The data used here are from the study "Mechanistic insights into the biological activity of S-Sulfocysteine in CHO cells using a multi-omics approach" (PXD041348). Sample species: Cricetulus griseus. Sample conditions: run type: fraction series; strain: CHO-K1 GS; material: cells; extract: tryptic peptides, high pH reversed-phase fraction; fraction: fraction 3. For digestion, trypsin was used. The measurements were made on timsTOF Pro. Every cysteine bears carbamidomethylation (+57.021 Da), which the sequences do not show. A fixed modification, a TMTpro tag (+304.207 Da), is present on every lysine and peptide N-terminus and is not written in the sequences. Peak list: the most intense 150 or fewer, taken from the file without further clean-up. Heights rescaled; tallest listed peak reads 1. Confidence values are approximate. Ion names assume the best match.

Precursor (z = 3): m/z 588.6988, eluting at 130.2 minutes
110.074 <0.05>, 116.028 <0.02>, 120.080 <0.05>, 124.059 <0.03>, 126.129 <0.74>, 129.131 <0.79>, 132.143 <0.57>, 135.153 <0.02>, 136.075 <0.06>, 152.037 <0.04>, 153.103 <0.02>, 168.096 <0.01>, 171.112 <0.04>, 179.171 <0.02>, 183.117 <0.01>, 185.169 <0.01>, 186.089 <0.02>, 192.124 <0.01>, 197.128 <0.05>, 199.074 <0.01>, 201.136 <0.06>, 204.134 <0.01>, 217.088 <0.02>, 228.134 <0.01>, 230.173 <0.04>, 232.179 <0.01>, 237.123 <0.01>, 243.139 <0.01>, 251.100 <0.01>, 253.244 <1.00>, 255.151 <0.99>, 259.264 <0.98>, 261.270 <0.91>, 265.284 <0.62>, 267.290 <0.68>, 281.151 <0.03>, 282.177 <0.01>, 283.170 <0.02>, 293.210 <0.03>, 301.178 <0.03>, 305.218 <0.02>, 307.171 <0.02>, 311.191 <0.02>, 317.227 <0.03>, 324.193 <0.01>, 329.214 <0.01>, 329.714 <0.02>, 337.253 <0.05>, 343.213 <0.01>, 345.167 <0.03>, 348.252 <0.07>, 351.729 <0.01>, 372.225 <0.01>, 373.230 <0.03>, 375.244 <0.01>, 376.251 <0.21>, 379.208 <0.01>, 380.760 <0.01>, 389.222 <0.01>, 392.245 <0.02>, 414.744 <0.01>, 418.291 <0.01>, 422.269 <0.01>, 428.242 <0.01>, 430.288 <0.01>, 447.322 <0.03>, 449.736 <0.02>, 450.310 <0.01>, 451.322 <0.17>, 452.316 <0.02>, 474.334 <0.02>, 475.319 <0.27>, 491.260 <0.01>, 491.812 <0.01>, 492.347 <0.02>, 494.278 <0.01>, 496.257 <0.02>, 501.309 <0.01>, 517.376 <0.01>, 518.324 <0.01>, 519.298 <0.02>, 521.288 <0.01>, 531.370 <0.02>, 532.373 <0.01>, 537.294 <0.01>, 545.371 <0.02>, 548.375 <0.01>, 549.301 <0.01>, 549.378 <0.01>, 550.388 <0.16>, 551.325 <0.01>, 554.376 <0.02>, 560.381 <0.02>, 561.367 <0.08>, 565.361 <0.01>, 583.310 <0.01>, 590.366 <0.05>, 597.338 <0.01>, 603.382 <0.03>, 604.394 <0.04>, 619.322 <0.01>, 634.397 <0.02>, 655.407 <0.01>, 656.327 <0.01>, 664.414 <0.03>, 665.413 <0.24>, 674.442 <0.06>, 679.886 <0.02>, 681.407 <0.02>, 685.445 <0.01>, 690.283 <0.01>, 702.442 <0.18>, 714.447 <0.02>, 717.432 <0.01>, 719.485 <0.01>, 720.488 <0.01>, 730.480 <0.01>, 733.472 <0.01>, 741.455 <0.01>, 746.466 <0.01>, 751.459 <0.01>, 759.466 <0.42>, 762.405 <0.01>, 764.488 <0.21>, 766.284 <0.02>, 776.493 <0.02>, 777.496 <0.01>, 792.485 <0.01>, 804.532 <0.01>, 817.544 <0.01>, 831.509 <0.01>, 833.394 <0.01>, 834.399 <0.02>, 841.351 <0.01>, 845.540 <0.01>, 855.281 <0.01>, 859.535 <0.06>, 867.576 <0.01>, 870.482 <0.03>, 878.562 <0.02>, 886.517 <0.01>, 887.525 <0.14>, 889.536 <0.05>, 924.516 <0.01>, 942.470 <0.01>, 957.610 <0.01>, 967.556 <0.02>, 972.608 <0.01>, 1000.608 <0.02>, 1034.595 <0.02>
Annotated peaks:
m/z 451.322: y1 +K
m/z 550.388: y2 +V
m/z 665.413: y3 +D
m/z 764.488: y4 +V
m/z 376.251: b1 +A
m/z 475.319: b2 +V
m/z 702.442: b4 +NI
m/z 759.466: b5 +G
m/z 887.525: b6 +Q
m/z 1000.608: b7 +L
m/z 532.373: y2-H2O
m/z 746.466: y4-H2O
m/z 741.455: b5-H2O
m/z 348.252: a1
m/z 447.322: a2
m/z 561.367: a3
m/z 859.535: a6
m/z 972.608: a7
m/z 126.129: reporter
m/z 129.131: reporter
m/z 132.143: reporter
m/z 135.153: reporter
Peptide call: AVNIGQLVDVK
Match probability: 0.99
Modifications: only the fixed ones
Precursor error: -3.2 ppm
Share of listed intensity explained: 37%
Precursor neutral mass: 1763.075 Da
Order taken from the database: N3-I4